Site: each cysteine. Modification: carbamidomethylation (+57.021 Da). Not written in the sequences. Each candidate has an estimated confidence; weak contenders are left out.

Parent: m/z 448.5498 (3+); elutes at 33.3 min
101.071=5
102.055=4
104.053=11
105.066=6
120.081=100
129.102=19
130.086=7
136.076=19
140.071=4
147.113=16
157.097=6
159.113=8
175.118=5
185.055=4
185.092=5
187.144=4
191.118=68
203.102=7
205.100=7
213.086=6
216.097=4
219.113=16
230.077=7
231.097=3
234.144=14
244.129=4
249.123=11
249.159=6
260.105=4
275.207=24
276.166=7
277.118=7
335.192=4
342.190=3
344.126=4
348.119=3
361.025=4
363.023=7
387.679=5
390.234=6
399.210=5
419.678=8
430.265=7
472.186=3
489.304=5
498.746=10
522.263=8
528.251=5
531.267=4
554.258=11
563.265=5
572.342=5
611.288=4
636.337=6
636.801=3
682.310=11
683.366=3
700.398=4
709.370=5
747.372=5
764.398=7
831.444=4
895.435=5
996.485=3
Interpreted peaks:
147.113: y1 +K
275.207: y2 +K
390.234: y3 +D
489.304: y4 +V
636.337: y5 +M(+15.99)
764.398: y6 +Q
895.435: y7 +M
996.485: y8 +T
498.746: y8++
563.265: y9++ +E
636.801: y10++ +F
219.113: b2 +AF
129.102: y1-H2O
130.086: y1-NH3
572.342: y5-CH4SO
700.398: y6-CH4SO
747.372: y6-NH3
831.444: y7-CH4SO
531.267: y9-CH4SO++
554.258: y9-H2O++
191.118: a2
203.102: internal-ET-CO
213.086: internal-ET-H2O
231.097: internal-ET
244.129: internal-DK
249.123: internal-FE-CO
260.105: internal-MQ
277.118: internal-FE
101.071: immonium Q
102.055: immonium E
104.053: immonium M
120.081: immonium F
Candidate sequences:
* AFETMQM(+15.99)VDKK (near certain, 99%)
PTMs: oxidation on M7
Mass error: +1.1 ppm
Matched intensity: 67%
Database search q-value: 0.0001
Order taken from the database: none

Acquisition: In terms of species, the sample is from Marchantia polymorpha. The sample: run type: fraction series; material: thallus with rhizoids; pooled conditions: Tak-1, Tak-2, Mpfer-1, Mpmri-1; extract: strong cation exchange fractionation; fraction: SCX fraction 7. Proteolysis was carried out with trypsin. These are HCD spectra acquired on Q Exactive Plus.